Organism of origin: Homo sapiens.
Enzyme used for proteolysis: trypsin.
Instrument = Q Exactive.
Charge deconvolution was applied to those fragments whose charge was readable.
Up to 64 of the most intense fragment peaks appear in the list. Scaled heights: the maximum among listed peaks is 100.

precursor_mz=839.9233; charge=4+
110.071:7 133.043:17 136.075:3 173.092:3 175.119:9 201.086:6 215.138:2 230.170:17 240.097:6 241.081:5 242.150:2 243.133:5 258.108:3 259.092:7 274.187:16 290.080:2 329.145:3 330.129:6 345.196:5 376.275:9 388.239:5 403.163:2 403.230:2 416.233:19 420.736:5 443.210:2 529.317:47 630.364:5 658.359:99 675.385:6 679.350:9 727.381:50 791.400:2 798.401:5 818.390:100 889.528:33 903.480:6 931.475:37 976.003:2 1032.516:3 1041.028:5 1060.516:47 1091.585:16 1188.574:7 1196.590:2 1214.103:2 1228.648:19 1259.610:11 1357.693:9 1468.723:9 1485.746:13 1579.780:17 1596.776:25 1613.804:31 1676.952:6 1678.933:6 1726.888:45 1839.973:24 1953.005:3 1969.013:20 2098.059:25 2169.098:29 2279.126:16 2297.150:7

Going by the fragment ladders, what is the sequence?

Charge 4+ and m/z 839.9233 put the neutral mass of the precursor at 3355.664 Da.

For the y series, read from the C-terminus and start from water plus a proton (19.018):
y1 175.119: +156.101 = R
y2 274.187: +99.068 = V
y3 403.230: +129.043 = E
y5 889.528: +486.298 = a gap that may be E + K(+229.16) (this step gives no order)
y7 1091.585: +202.057 = a gap that may be D + S (this step gives no order)
y8 1228.648: +137.063 = H
y9 1357.693: +129.045 = E
y10 1485.746: +128.053 = Q
y11 1613.804: +128.058 = Q
y12 1726.888: +113.084 = L/I
y13 1839.973: +113.085 = L/I
y14 1969.013: +129.040 = E
y15 2098.059: +129.046 = E
y16 2169.098: +71.039 = A
y17 2297.150: +128.052 = Q
MH+ - last y ion: 1059.52 = residues not identified by this step

The b series goes from the N-terminus, and its starting value is a proton (1.007):
b1 345.196: +344.189 = D with the terminal +229.16
b2 416.233: +71.037 = A
b3 529.317: +113.084 = L/I
b4 658.359: +129.042 = E
b5 818.390: +160.031 = C(+57.02)
b6 931.475: +113.085 = L/I
b7 1060.516: +129.041 = E
b8 1188.574: +128.058 = Q
b9 1259.610: +71.036 = A

Combined: (+229.16)-DALEC(+57.02)LEQAEELLQQEH(202.057 Da)(486.298 Da)EVR. These steps give only the mass of each gap. L = Leu or Ile.

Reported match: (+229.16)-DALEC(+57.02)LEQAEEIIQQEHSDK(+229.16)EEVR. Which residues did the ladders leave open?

SD weighs 202.059, for the gap of 202.057.
K(+229.16)E weighs 486.300, for the gap of 486.298.
Total: 3355.661 Da calculated, 3355.664 Da from the precursor.

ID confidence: confident
Peaks accounted for: y1 (175.119), y2 (274.187), y3 (403.230), y5 (889.528), y7 (1091.585), y8 (1228.648), y9 (1357.693), y9++ (679.350), y10 (1485.746), y11 (1613.804), y12 (1726.888), y13 (1839.973), y14 (1969.013), y15 (2098.059), y16 (2169.098), y17 (2297.150), b1 (345.196), b2 (416.233), b3 (529.317), b4 (658.359), b5 (818.390), b6 (931.475), b7 (1060.516), b8 (1188.574), b9 (1259.610), y10-NH3 (1468.723), y11-NH3 (1596.776), y11-H2O++ (798.401), y14-H2O++ (976.003), y15-NH3++ (1041.028), y17-H2O (2279.126), a2 (388.239), a4 (630.364), a6 (903.480), a7 (1032.516), internal AE-CO (173.092), internal AE (201.086), internal LE-CO (215.138), internal EQ-H2O (240.097), internal EE-H2O (241.081), internal IQ (242.150), internal LE (243.133), internal EQ (258.108), internal EE (259.092), internal EC(+57.02) (290.080), internal EQA (329.145), internal AEE (330.129), internal LEC(+57.02) (403.163), internal AEEI (443.210), imm(H) (110.071), imm(C(cam)) (133.043), tag ion (230.170)